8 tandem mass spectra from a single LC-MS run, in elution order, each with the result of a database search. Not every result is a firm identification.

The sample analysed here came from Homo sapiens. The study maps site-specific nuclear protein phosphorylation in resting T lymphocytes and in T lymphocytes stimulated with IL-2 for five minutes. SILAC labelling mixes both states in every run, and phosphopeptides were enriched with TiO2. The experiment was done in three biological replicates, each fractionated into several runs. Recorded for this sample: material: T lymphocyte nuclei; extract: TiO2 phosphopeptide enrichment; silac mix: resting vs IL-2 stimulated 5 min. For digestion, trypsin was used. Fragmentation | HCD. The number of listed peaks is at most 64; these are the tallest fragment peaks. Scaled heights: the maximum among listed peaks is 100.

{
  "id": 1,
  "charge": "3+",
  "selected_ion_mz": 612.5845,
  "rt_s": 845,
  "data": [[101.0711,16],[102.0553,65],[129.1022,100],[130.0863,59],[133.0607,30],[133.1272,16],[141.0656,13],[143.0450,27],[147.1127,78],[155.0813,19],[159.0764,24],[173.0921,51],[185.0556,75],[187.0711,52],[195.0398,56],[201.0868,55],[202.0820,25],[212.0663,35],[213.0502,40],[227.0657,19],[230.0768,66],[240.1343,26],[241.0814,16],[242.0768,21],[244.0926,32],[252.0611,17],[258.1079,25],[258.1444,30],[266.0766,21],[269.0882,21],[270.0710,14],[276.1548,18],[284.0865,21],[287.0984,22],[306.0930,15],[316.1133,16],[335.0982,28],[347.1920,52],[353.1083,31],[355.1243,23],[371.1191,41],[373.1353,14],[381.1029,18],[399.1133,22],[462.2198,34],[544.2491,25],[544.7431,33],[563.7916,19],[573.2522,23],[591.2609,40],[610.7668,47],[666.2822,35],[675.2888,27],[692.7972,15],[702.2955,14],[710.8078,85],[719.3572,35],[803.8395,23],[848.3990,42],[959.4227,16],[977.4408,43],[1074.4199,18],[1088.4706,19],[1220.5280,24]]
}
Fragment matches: 101.0711 [immonium Q], 102.0553 [immonium E], 129.1022 [y(1)-H2O+], 130.0863 [y(1)-NH3+], 147.1127 [y(1)+], 159.0764 [GE-CO internal], 173.0921 [EA-CO internal], 187.0711 [GE internal], 201.0868 [EA internal], 202.0820 [a(2)+], 212.0663 [b(2)-H2O+], 213.0502 [b(2)-NH3+], 230.0768 [b(2)+], 244.0926 [DQ internal], 258.1079 [QE internal], 258.1444 [y(2)-H2O+], 269.0882 [b(3)-H2O+], 270.0710 [b(3)-NH3+], 276.1548 [y(2)+], 287.0984 [b(3)+], 316.1133 [AED internal], 347.1920 [y(3)+], 355.1243 [EDQ-H2O internal], 373.1353 [EDQ internal], 399.1133 [b(4)-NH3+], 462.2198 [y(4)+], 544.2491 [y(9)-H2O++], 544.7431 [y(9)-NH3++], 573.2522 [y(5)-H2O+], 591.2609 [y(5)+], 610.7668 [y(10)++], 666.2822 [y(11)-H2O++], 675.2888 [y(11)++], 702.2955 [y(12)-NH3++], 710.8078 [y(12)++], 719.3572 [y(6)+], 803.8395 [y(14)++], 848.3990 [y(7)+], 959.4227 [y(8)-H2O+], 977.4408 [y(8)+], 1088.4706 [y(9)-NH3+], 1220.5280 [y(10)+]
Call: DNGEAEDQEEKEDAEK
Reliability: confident, 99%
Runners-up: none
Formula: C71H110N20O37 | Matched intensity: 73% | Species: Homo sapiens | Observed mass: 1834.732 Da

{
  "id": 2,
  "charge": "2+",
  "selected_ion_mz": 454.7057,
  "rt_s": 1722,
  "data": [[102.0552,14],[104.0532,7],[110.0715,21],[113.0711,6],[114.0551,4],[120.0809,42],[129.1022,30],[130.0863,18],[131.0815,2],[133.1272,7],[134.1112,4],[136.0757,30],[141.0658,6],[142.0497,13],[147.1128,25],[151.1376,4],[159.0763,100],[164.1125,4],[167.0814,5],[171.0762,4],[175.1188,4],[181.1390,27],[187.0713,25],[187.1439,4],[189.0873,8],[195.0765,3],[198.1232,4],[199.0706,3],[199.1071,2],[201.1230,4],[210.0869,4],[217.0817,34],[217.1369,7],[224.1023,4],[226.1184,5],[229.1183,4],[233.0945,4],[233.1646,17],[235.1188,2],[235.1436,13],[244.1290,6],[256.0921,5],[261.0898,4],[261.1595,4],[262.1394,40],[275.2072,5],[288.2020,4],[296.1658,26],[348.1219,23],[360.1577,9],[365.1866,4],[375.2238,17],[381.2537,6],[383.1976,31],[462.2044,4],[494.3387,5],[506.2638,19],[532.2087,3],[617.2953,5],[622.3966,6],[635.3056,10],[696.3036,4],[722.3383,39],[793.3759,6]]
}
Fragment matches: 102.0552 [immonium E], 104.0532 [immonium M], 129.1022 [y(1)-H2O+], 130.0863 [y(1)-NH3+], 147.1128 [y(1)+], 159.0763 [a(2)+], 187.0713 [b(2)+], 244.1290 [y(2)-H2O+], 256.0921 [b(3)-H2O+], 262.1394 [y(2)+], 348.1219 [SEM internal], 360.1577 [MID internal], 375.2238 [y(3)+], 506.2638 [y(4)+], 617.2953 [y(5)-H2O+], 635.3056 [y(5)+], 722.3383 [y(6)+], 793.3759 [y(7)+]
Call: N[Deamidated]ASEMIDK
Reliability: confident, 99%
Runners-up: none
Formula: C36H61N9O16S | Matched intensity: 49% | Species: Homo sapiens | Observed mass: 907.397 Da

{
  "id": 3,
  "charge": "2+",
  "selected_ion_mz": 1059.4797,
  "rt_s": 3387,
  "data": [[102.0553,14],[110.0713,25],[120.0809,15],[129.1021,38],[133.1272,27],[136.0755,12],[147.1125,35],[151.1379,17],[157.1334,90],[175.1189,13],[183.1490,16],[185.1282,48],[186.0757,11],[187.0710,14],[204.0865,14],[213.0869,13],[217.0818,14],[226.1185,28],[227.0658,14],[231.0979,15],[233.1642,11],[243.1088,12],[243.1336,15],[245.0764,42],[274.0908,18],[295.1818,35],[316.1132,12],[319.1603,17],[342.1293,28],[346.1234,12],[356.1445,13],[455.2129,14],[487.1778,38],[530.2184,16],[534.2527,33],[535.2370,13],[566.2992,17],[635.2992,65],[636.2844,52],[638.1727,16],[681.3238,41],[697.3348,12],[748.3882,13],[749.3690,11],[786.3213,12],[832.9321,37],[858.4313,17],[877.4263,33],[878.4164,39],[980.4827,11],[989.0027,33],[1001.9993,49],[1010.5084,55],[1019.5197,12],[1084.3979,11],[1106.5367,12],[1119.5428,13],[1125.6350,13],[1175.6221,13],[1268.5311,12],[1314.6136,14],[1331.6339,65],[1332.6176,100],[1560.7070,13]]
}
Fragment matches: 102.0553 [immonium E], 129.1021 [y(1)-H2O+], 147.1125 [y(1)+], 157.1334 [a(2)+], 185.1282 [b(2)+], 342.1293 [PDE internal], 455.2129 [PDEI internal], 534.2527 [y(5)+], 635.2992 [y(6)+], 748.3882 [y(7)+], 786.3213 [b(8)+], 877.4263 [y(8)+], 1119.5428 [y(10)+], 1314.6136 [y(12)-NH3+], 1331.6339 [y(12)+]
Call: AIEDEGGNPDEIEITSEGNK picked at isotope +1
Reliability: leaning, 65%
Runners-up: AIEDEGGNPDEIEITSEGN[Deamidated]K - doubtful, 25%
Species: Homo sapiens | Observed mass: 2116.945 Da (M+1 peak)

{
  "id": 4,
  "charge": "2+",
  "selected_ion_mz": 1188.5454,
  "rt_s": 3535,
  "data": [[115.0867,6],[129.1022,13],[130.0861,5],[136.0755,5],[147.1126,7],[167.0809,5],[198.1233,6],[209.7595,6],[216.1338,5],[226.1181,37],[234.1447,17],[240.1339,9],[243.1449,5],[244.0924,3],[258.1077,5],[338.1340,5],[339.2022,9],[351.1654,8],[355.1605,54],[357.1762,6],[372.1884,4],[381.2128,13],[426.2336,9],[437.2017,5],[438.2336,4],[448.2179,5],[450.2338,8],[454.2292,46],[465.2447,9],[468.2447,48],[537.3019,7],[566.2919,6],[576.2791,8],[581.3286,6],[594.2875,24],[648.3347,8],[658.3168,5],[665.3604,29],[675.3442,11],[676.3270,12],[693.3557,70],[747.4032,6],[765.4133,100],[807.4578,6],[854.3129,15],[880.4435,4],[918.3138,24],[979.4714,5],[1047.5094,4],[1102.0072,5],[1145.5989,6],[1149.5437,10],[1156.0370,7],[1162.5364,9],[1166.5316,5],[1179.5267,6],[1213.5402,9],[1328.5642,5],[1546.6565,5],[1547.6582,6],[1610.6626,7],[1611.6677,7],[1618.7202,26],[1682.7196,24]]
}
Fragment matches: 129.1022 [y(1)-H2O+], 130.0861 [y(1)-NH3+], 147.1126 [y(1)+], 198.1233 [PQ-CO internal], 216.1338 [y(2)-H2O+], 226.1181 [PQ internal], 234.1447 [y(2)+], 240.1339 [b(2)-H2O+], 244.0924 [EN internal], 258.1077 [QE internal], 355.1605 [PQE internal], 357.1762 [QEV internal], 381.2128 [y(3)+], 450.2338 [y(4)-H2O+], 454.2292 [PQEV internal], 465.2447 [b(4)-H2O+], 468.2447 [y(4)+], 581.3286 [y(5)+], 594.2875 [b(5)-H2O+], 693.3557 [b(6)-H2O+], 747.4032 [y(7)-H2O+], 765.4133 [y(7)+], 880.4435 [y(8)+], 1047.5094 [b(9)-H2O+], 1162.5364 [b(10)-NH3+]
Call: Q[Deamidated]KPQEVPQENGMEDPSISFSK
Reliability: tentative, 60%
Runners-up: QKPQ[Deamidated]EVPQENGMEDPSISFSK - doubtful, 15%; QKPQEVPQEN[Deamidated]GMEDPSISFSK - doubtful, 10%
These differ only in where the modification sits.
Species: Homo sapiens | Observed mass: 2375.076 Da

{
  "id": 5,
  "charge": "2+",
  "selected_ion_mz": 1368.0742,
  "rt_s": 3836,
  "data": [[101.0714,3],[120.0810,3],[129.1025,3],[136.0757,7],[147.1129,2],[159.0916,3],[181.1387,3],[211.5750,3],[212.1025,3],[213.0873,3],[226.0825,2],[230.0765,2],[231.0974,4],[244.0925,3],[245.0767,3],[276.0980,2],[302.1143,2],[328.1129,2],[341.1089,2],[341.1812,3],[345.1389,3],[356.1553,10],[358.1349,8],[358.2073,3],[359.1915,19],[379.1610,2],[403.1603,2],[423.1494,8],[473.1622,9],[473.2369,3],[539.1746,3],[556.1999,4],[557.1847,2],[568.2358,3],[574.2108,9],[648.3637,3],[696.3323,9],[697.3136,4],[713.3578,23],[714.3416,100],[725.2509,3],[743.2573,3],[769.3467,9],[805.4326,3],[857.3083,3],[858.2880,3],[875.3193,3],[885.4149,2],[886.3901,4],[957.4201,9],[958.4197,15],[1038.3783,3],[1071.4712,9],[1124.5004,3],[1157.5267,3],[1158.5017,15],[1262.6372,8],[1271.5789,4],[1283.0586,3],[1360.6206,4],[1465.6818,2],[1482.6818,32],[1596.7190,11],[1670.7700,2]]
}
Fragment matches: 101.0714 [immonium Q], 129.1025 [y(1)-H2O+], 136.0757 [immonium Y], 147.1129 [y(1)+], 159.0916 [immonium W], 212.1025 [NP internal], 213.0873 [DP internal], 230.0765 [b(2)+], 244.0925 [DQ internal], 302.1143 [WD internal], 341.1089 [b(3)-NH3+], 341.1812 [y(3)-H2O+], 345.1389 [QDT internal], 356.1553 [PGSN internal], 358.1349 [b(3)+], 359.1915 [y(3)+], 379.1610 [YTN internal], 403.1603 [DTW internal], 473.1622 [b(4)+], 473.2369 [y(4)+], 556.1999 [b(5)-H2O+], 557.1847 [b(5)-NH3+], 568.2358 [PGSNPN[Deamidated] internal], 574.2108 [b(5)+], 696.3323 [y(7)-H2O+], 697.3136 [y(7)-NH3+], 714.3416 [y(7)+], 743.2573 [b(6)-NH3+], 857.3083 [b(7)-H2O+], 858.2880 [b(7)-NH3+], 875.3193 [b(7)+], 886.3901 [y(9)+], 1038.3783 [b(8)+], 1071.4712 [y(11)+], 1158.5017 [y(12)+], 1271.5789 [y(13)+], 1482.6818 [y(15)+], 1596.7190 [y(16)+]
Call: NDQDTWDYTNPNLSGQGDPGSNPN[Deamidated]K
Reliability: fairly confident, 85%
Runners-up: NDQDTWDYTNPNLSGQGDPGSN[Deamidated]PNK - doubtful, 15%
These differ only in where the modification sits.
Formula: C113H163N33O47 | Matched intensity: 71% | Species: Homo sapiens | Observed mass: 2734.134 Da

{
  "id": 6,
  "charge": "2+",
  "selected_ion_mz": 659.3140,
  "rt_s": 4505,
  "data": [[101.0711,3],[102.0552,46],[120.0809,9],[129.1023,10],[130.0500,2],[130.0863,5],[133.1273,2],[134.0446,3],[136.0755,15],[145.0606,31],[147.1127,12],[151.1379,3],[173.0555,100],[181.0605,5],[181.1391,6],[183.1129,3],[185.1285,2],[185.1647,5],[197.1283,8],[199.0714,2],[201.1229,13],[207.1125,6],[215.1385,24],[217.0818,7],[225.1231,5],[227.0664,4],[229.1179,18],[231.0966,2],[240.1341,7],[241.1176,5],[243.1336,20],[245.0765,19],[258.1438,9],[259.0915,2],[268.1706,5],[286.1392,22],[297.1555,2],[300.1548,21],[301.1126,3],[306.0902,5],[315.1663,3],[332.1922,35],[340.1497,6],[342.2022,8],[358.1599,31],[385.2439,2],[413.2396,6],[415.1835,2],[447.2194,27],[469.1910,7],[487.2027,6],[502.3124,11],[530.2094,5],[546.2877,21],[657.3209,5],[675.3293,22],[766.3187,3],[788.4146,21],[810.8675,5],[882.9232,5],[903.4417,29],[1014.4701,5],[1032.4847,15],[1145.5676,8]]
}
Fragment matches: 101.0711 [immonium Q], 102.0552 [immonium E], 129.1023 [y(1)-H2O+], 130.0863 [y(1)-NH3+], 145.0606 [a(1)+], 147.1127 [y(1)+], 173.0555 [b(1)+], 201.1229 [DL-CO internal], 215.1385 [LE-CO internal], 217.0818 [ED-CO internal], 225.1231 [LE-H2O internal], 227.0664 [ED-H2O internal], 229.1179 [DL internal], 243.1336 [LE internal], 245.0765 [ED internal], 258.1438 [a(2)+], 286.1392 [b(2)+], 301.1126 [DGQ internal], 315.1663 [y(3)-NH3+], 332.1922 [y(3)+], 340.1497 [LED-H2O internal], 342.2022 [LEV internal], 358.1599 [LED internal], 415.1835 [b(3)+], 447.2194 [y(4)+], 487.2027 [EDLE internal], 530.2094 [b(4)+], 546.2877 [y(5)+], 657.3209 [y(6)-H2O+], 675.3293 [y(6)+], 788.4146 [y(7)+], 903.4417 [y(8)+], 1014.4701 [y(9)-H2O+], 1032.4847 [y(9)+], 1145.5676 [y(10)+]
Call: [Carbamyl]-ELEDLEVDGQK
Reliability: confident, 99%
Runners-up: none
Formula: C54H88N14O24 | Matched intensity: 79% | Species: Homo sapiens | Observed mass: 1316.613 Da

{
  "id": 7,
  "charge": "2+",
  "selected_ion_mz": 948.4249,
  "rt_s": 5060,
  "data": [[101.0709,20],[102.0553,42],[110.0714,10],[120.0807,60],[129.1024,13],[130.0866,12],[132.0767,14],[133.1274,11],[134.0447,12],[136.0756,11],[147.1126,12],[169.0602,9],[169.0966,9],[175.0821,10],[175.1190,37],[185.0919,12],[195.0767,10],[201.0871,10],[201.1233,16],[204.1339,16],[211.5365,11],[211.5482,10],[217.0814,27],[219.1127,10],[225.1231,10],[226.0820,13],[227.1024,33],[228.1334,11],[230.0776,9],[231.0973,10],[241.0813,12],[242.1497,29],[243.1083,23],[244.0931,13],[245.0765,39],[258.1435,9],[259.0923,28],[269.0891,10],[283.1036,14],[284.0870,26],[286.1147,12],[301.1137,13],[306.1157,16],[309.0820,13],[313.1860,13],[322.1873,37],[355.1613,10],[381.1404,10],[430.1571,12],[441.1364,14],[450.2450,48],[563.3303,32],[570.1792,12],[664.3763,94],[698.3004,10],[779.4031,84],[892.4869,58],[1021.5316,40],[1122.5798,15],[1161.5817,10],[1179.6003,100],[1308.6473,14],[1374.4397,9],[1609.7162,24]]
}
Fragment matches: 101.0709 [immonium Q], 102.0553 [immonium E], 120.0807 [immonium F], 175.1190 [y(1)+], 217.0814 [DT internal], 231.0973 [TE internal], 241.0813 [EE-H2O internal], 242.1497 [LQ internal], 245.0765 [DE internal], 259.0923 [EE internal], 269.0891 [b(2)-NH3+], 286.1147 [b(2)+], 301.1137 [QGD internal], 322.1873 [y(2)+], 430.1571 [QGDE internal], 441.1364 [b(4)-NH3+], 450.2450 [y(3)+], 563.3303 [y(4)+], 570.1792 [b(5)-NH3+], 664.3763 [y(5)+], 779.4031 [y(6)+], 892.4869 [y(7)+], 1021.5316 [y(8)+], 1122.5798 [y(9)+], 1161.5817 [y(10)-H2O+], 1179.6003 [y(10)+], 1308.6473 [y(11)+]
Call: [Carbamyl]-NQGDEEGTEIDTLQFR picked at isotope +1
Reliability: fairly confident, 90%
Runners-up: none
Formula: C77H119N23O33 | Matched intensity: 65% | Species: Homo sapiens | Observed mass: 1894.835 Da (M+1 peak)

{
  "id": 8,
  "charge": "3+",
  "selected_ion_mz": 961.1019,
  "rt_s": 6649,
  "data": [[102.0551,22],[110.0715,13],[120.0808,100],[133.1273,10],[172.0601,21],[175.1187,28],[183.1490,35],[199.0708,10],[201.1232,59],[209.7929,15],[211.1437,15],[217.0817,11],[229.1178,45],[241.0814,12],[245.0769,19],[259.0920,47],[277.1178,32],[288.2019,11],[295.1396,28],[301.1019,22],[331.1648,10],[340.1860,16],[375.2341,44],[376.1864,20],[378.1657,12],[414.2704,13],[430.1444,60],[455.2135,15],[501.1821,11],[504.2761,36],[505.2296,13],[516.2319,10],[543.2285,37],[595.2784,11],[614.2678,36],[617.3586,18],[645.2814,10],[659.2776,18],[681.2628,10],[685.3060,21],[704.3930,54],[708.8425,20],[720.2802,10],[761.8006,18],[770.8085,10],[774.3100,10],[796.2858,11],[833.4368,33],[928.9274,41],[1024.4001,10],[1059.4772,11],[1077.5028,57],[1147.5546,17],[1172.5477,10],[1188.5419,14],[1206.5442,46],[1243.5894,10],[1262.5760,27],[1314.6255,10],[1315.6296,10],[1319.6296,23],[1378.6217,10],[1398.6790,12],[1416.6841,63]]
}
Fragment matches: 102.0551 [immonium E], 120.0808 [immonium F], 175.1187 [y(1)+], 183.1490 [PL-CO internal], 199.0708 [ES-H2O internal], 201.1232 [a(2)+], 211.1437 [PL internal], 217.0817 [ES internal], 229.1178 [b(2)+], 241.0814 [EE-H2O internal], 245.0769 [ED internal], 259.0920 [EE internal], 277.1178 [FE internal], 288.2019 [y(2)+], 340.1860 [PLE internal], 375.2341 [y(3)+], 376.1864 [b(3)+], 378.1657 [FET internal], 455.2135 [PLED internal], 504.2761 [y(4)+], 505.2296 [b(4)+], 617.3586 [y(5)+], 645.2814 [b(6)-H2O+], 704.3930 [y(6)+], 708.8425 [y(12)++], 833.4368 [y(7)+], 1077.5028 [y(9)+], 1188.5419 [y(21)++], 1206.5442 [y(10)+], 1319.6296 [y(11)+], 1398.6790 [y(12)-H2O+], 1416.6841 [y(12)+]
Call: DLFETGLEDENNSPLEDEESLESIR picked at isotope +1
Reliability: fairly confident, 85%
Runners-up: none
Formula: C120H186N30O52 | Matched intensity: 63% | Species: Homo sapiens | Observed mass: 2880.284 Da (M+1 peak)